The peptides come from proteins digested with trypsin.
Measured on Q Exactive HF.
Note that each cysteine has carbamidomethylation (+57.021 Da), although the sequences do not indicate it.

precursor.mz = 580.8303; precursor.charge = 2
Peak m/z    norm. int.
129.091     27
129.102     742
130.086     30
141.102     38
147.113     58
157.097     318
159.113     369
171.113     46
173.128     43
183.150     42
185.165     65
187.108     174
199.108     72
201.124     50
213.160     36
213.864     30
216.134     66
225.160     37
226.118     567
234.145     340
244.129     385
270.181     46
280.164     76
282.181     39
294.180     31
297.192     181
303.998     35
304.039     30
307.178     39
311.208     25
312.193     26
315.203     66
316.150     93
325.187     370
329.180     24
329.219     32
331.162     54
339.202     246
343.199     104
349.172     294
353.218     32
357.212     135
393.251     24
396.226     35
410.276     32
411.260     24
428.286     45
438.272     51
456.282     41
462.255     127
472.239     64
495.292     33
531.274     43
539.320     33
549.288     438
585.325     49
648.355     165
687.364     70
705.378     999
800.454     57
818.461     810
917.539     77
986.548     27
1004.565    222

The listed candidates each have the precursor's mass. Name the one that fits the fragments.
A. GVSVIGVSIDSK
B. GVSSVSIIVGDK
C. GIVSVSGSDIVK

GVSVIGVSIDSK, listed as A. How many b and y ions match? 14 for A, 6 for B and 7 for C.

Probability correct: 99%
Fragment annotation: 129.102 a(2); 130.086 y(1)-NH3; 147.113 y(1); 157.097 b(2); 159.113 int. VS-CO; 171.113 int. IG; 173.128 int. SI-CO; 185.165 int. VI-CO; 187.108 int. VS; 201.124 int. SI; 213.160 int. VI; 216.134 a(3); 226.118 b(3)-H2O; 234.145 y(2); 244.129 b(3); 270.181 int. VIG; 315.203 a(4); 316.150 int. SID; 325.187 b(4)-H2O; 331.162 y(3)-H2O; 343.199 b(4); 349.172 y(3); 357.212 int. SVIG; 428.286 a(5); 438.272 b(5)-H2O; 456.282 b(5); 462.255 y(4); 495.292 b(6)-H2O; 531.274 y(5)-H2O; 549.288 y(5); 648.355 y(6); 687.364 y(7)-H2O; 705.378 y(7); 800.454 y(8)-H2O; 818.461 y(8); 917.539 y(9); 986.548 y(10)-H2O; 1004.565 y(10)